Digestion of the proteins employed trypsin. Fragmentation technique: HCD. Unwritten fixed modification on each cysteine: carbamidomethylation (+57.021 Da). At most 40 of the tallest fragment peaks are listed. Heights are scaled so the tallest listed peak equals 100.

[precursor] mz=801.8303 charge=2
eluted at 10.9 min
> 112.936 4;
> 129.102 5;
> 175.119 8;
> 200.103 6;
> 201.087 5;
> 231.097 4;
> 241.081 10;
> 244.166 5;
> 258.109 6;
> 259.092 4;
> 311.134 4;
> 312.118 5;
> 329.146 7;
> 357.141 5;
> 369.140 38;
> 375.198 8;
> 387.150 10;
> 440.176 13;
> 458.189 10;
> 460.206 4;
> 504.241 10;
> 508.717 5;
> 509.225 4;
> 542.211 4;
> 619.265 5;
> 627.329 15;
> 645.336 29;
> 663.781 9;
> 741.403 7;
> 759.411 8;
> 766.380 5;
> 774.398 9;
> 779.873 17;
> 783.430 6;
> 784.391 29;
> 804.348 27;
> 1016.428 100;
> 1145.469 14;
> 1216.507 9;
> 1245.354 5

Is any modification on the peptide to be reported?
The answer is no.

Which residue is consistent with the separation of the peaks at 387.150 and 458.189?
Taking the difference yields 71.039, in agreement with alanine (A), residue mass 71.037.

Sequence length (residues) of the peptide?
It contains 14 residues.

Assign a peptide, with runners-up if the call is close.
EEQAEPDGQDEAER (confidence 0.99)

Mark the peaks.
175.119 y1; 200.103 internal-QA; 201.087 internal-AE; 231.097 a2; 241.081 b2-H2O; 258.109 internal-EQ; 259.092 b2; 311.134 internal-EQA-H2O; 329.146 internal-EQA; 369.140 b3-H2O; 375.198 y3; 387.150 b3; 440.176 b4-H2O; 458.189 b4; 504.241 y4; 508.717 y9²⁺; 619.265 y5; 663.781 y12-H2O²⁺; 804.348 y7; 1016.428 y9; 1145.469 y10; 1216.507 y11